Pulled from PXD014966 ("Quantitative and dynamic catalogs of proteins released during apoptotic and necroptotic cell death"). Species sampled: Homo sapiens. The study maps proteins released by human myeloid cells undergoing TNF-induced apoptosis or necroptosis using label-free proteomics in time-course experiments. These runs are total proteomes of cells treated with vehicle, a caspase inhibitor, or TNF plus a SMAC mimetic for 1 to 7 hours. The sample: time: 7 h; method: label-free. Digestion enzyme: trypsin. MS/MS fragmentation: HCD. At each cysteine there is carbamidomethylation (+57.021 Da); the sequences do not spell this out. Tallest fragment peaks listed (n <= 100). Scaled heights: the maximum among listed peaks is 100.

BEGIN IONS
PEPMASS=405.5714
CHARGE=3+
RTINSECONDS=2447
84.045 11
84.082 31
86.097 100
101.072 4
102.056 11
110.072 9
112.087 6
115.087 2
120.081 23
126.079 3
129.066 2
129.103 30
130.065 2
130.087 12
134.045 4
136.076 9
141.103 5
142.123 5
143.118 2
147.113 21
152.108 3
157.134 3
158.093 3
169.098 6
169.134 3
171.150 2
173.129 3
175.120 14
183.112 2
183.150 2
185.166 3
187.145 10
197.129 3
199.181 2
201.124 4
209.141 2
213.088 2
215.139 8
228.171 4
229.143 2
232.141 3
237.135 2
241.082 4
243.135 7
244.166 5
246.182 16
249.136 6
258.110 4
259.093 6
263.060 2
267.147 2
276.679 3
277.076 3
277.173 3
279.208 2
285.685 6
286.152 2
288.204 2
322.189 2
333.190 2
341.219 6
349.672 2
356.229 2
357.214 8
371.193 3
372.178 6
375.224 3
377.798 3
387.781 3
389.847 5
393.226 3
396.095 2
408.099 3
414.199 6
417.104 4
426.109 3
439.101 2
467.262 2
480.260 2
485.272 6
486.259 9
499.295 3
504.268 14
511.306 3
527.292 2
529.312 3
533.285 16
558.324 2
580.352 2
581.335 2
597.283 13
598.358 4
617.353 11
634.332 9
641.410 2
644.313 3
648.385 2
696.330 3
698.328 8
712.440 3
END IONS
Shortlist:
* VKQELLEEVK 0.99
Mods: none
Elemental formula: C54H95N13O18
Calculated monoisotopic mass: 1213.6918 Da
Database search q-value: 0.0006
Source protein: Vasodilator-stimulated phosphoprotein (VASP, P50552)
Observed mass: 1213.692 Da
Residues the ladder does not order: none
Assigned peaks:
- L/I immonium, 86.10
- K-NH3 immonium, 84.08
- y1-H2O, 129.10
- y1, 147.11
- y2, 246.18
- y4, 504.27
- y1-NH3, 130.09
- y5, 617.35
- E-H2O immonium, 84.05
- E immonium, 102.06
- y4-H2O, 486.26
- y3-H2O, 357.21
- int(LEE), 372.18
- b4, 485.27
- Q immonium, 101.07
- b2, 228.17
- b5, 598.36
- y3, 375.22
- int(QEL), 371.19
- b5-NH3, 581.34
- b4-H2O, 467.26
- b3, 356.23
- y9²⁺, 558.32
- b5-H2O, 580.35